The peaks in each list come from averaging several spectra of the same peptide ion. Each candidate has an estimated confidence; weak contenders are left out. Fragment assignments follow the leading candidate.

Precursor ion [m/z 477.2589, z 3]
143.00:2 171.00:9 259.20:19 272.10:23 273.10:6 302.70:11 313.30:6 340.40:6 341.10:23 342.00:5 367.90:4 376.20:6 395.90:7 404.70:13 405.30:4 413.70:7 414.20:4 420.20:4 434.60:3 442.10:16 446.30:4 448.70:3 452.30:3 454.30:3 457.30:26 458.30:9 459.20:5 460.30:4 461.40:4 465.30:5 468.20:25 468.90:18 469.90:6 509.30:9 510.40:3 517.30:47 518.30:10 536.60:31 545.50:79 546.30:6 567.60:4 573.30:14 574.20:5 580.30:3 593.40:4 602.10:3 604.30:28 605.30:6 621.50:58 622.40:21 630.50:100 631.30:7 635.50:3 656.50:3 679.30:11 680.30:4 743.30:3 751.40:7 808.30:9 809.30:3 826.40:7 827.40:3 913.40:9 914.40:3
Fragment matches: 517.30 is y4, 259.20 is y4(2+), 751.40 is y6 +FS, 808.30 is y7 +G, 461.40 is y8(2+) +L, 545.50 is y10(2+) +PA, 630.50 is y12(2+) +GI, 171.00 is b2 +AV, 341.10 is b4 +GI, 509.30 is b6 +PA, 679.30 is b8 +LG, 826.40 is b9 +F, 413.70 is b9(2+), 913.40 is b10 +S, 457.30 is b10(2+), 272.10 is y2-NH3, 621.50 is y12-H2O(2+), 143.00 is a2, 302.70 is y5(2+) or b7-H2O(2+), 404.70 is y7(2+) or b9-H2O(2+), 604.30 is y5 or b7-H2O, 510.40 is b6 M+1, 518.30 is y4 M+1, 680.30 is b8 M+1, 809.30 is y7 M+1, 827.40 is b9 M+1, 914.40 is b10 M+1
First choice: AVGIPALGFSPMNR (99%)
Modified residues: none | Formula: C64H104N18O17S | Calculated monoisotopic mass: 1428.7548 Da | Matched intensity: 66% | Bond coverage: 7 of 13

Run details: The biological material was derived from Rattus norvegicus. Fragmentation type: CID. Fragment tolerance: 0.5 m/z.